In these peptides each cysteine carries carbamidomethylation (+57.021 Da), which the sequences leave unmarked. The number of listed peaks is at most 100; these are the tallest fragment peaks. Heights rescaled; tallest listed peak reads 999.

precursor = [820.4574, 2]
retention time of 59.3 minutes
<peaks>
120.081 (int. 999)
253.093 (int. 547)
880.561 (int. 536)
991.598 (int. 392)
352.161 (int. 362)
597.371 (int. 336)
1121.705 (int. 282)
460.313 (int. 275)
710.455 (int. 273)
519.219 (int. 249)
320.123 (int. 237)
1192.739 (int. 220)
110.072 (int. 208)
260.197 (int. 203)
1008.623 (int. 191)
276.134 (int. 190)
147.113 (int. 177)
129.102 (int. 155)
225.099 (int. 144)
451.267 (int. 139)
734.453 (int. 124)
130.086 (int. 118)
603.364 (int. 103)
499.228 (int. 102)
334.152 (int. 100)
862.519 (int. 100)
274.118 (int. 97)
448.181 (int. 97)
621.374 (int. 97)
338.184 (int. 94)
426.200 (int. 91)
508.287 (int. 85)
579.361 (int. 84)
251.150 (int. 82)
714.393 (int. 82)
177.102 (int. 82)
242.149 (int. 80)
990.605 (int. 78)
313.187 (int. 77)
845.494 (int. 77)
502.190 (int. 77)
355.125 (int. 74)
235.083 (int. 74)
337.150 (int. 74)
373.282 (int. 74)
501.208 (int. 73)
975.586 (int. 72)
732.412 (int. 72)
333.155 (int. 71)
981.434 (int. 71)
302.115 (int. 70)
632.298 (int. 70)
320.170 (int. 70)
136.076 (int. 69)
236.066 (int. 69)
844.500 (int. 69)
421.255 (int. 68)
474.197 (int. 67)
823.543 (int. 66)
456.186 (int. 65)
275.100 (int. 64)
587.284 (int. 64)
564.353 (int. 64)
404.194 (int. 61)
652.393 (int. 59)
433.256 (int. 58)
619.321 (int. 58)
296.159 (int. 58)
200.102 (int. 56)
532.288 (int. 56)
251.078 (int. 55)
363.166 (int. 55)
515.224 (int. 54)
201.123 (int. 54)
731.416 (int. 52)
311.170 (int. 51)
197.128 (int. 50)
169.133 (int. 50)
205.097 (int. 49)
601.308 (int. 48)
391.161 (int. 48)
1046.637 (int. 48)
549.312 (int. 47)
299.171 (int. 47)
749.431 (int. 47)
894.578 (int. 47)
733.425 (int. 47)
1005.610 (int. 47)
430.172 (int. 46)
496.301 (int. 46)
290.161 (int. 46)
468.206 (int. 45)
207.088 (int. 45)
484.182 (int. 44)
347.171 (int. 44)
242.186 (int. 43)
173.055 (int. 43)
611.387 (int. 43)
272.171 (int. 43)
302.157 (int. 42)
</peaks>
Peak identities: {"110.072": "imm. H", "120.081": "imm. F", "129.102": "y1-H2O", "130.086": "y1-NH3", "147.113": "y1", "173.055": "b2", "177.102": "internal GF-CO", "200.102": "internal QA", "201.123": "internal SI", "205.097": "internal GF", "207.088": "internal HS-H2O", "225.099": "internal HS", "242.149": "internal LQ", "242.186": "y2-H2O", "251.150": "internal IH", "260.197": "y2", "276.134": "internal FQ", "299.171": "internal LQG", "302.115": "b3-H2O", "313.187": "internal QAL", "320.123": "b3", "320.170": "internal IHS-H2O", "333.155": "internal GFQ", "338.184": "internal IHS", "347.171": "internal FQA", "373.282": "y3", "404.194": "internal GFQA", "421.255": "internal GIIH", "430.172": "b4-H2O", "448.181": "b4", "451.267": "internal IIHS", "460.313": "y4", "496.301": "y9-NH3^2+", "501.208": "b5-H2O", "502.190": "b5-NH3", "519.219": "b5", "579.361": "y5-H2O", "597.371": "y5", "632.298": "b6", "652.393": "y12-NH3^2+", "710.455": "y6", "823.543": "y7", "880.561": "y8", "990.605": "y9-H2O", "991.598": "y9-NH3", "1008.623": "y9", "1121.705": "y10", "1192.739": "y11"}
Peptide call: DGFQALQGIIHSILK - 99%
Modified residues: none; Calculated mass: 1638.9093 Da; Bonds covered: 13 of 14; Protein match: Anthrax toxin receptor 1 (ANTXR1, Q9H6X2); Protein positions: 203-217; Order not fixed by the main ion series: D1-G2

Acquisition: Sample species: Homo sapiens. The method of fragmentation was HCD.